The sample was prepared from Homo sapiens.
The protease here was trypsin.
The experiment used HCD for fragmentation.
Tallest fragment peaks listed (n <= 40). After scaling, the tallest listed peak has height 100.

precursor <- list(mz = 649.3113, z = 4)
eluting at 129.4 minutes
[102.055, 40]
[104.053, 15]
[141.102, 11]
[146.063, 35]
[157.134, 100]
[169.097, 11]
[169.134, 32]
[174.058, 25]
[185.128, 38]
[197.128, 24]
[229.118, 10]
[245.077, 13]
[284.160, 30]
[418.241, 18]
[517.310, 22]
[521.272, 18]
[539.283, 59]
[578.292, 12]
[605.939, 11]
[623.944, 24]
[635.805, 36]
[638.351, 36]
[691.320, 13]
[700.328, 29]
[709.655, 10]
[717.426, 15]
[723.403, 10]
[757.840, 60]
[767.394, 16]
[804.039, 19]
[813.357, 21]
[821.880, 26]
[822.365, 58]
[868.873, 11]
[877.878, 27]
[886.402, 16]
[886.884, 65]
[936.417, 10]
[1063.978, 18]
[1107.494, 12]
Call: AIPVSPSAVEEDEDEDGHTVVATAR
Confidence in the match: near certain
Mods: none
Monoisotopic mass: 2593.2144 Da
Precursor mass error: +0.7 ppm
Intensity explained: 76%
Bond coverage: 13 of 24
Organism: Homo sapiens
Measured neutral mass: 2593.216 Da
Residues the ladder does not order: A1-I2, P3-V4, P6-A8, E15-H18, T19-V20, A22-R25
Peak labels:
[102.055, 40] immonium E
[104.053, 15] ?
[141.102, 11] ?
[146.063, 35] ?
[157.134, 100] a(2)+
[169.097, 11] ?
[169.134, 32] int PV-CO
[174.058, 25] ?
[185.128, 38] b(2)+
[197.128, 24] int PV
[229.118, 10] int VE
[245.077, 13] int ED
[284.160, 30] int PVS
[418.241, 18] y(4)+
[517.310, 22] y(5)+
[521.272, 18] ?
[539.283, 59] int PVSPSA
[578.292, 12] y(11)++
[605.939, 11] ?
[623.944, 24] ?
[635.805, 36] y(12)++
[638.351, 36] ?
[691.320, 13] y(13)-H2O++
[700.328, 29] y(13)++
[709.655, 10] y(20)+++
[717.426, 15] y(7)+
[723.403, 10] b(8)+
[757.840, 60] y(14)++
[767.394, 16] ?
[804.039, 19] y(23)+++
[813.357, 21] y(15)-H2O++
[821.880, 26] ?
[822.365, 58] y(15)++
[868.873, 11] ?
[877.878, 27] y(16)-H2O++
[886.402, 16] ?
[886.884, 65] y(16)++
[936.417, 10] y(17)++
[1063.978, 18] y(20)++
[1107.494, 12] y(21)++